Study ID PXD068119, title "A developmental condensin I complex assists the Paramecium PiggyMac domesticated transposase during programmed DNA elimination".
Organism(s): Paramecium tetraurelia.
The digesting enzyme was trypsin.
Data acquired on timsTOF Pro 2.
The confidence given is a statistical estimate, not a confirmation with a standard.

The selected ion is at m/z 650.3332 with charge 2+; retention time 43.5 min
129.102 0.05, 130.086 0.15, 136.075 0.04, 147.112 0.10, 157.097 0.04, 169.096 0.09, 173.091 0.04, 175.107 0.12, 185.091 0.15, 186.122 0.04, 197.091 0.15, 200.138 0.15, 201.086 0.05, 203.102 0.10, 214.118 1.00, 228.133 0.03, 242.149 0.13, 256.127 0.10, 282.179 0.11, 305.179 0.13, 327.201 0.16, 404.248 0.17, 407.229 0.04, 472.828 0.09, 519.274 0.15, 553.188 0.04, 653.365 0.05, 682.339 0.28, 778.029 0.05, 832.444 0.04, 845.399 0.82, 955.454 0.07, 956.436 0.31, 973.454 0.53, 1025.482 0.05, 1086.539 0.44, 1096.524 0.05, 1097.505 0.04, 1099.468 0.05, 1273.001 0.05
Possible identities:
* VNIQYYDVSAK (confident, 99%)
Modifications: none; Monoisotopic mass: 1298.6507 Da; Share of listed intensity explained: 78%; Bonds covered: 8 of 10; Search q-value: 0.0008; From protein: GTP-binding nuclear protein (ran_A14, Q3SDI8); Protein's organism: Paramecium tetraurelia
Ion assignments: 129.102 -> y1-H2O | 130.086 -> y1-NH3 | 136.075 -> imm Y | 147.112 -> y1 | 186.122 -> a2 | 197.091 -> b2-NH3 | 200.138 -> y2-H2O | 214.118 -> b2 | 228.133 -> int NI | 242.149 -> int IQ | 305.179 -> y3 | 327.201 -> b3 | 404.248 -> y4 | 519.274 -> y5 | 682.339 -> y6 | 845.399 -> y7 | 955.454 -> y8-H2O | 956.436 -> y8-NH3 | 973.454 -> y8 | 1086.539 -> y9